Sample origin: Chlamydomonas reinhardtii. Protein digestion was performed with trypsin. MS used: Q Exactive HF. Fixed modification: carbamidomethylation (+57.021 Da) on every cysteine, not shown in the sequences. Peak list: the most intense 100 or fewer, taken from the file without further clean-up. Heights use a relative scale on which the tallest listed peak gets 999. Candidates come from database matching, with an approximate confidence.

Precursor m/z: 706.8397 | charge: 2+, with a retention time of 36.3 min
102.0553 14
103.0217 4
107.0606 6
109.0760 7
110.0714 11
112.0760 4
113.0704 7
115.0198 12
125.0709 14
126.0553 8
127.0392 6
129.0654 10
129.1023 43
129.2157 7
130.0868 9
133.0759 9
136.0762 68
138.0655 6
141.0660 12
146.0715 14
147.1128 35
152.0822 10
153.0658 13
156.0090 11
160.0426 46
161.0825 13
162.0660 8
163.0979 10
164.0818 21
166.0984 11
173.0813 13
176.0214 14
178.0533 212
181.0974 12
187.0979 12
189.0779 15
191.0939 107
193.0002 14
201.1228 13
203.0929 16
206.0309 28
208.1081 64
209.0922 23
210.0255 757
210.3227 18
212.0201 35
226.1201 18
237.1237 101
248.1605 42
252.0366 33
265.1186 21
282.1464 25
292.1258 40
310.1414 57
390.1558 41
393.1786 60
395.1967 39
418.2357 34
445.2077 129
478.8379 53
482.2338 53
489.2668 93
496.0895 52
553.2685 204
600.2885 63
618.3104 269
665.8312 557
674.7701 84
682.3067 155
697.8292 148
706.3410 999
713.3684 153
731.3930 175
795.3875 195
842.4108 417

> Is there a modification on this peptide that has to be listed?
Yes, the peptide has oxidation on M10.

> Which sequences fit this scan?
QPTYQIEASM[Oxidation]TK, probability 99%

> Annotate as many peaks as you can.
102.0553 (Imm-E), 129.1023 (y1-H2O), 130.0868 (y1-NH3), 136.0762 (Imm-Y), 147.1128 (y1), 208.1081 (b2-H2O), 209.0922 (b2-NH3), 226.1201 (b2), 248.1605 (y2), 310.1414 (b3-NH3), 393.1786 (int. TYQ), 395.1967 (y3), 482.2338 (y4), 489.2668 (y5-CH4SO), 553.2685 (y5), 600.2885 (b5-H2O), 618.3104 (y6-CH4SO), 682.3067 (y6), 697.8292 (p-H2O²⁺), 713.3684 (b6-H2O), 731.3930 (y7-CH4SO), 795.3875 (y7), 842.4108 (b7-H2O)

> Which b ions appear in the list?
b2.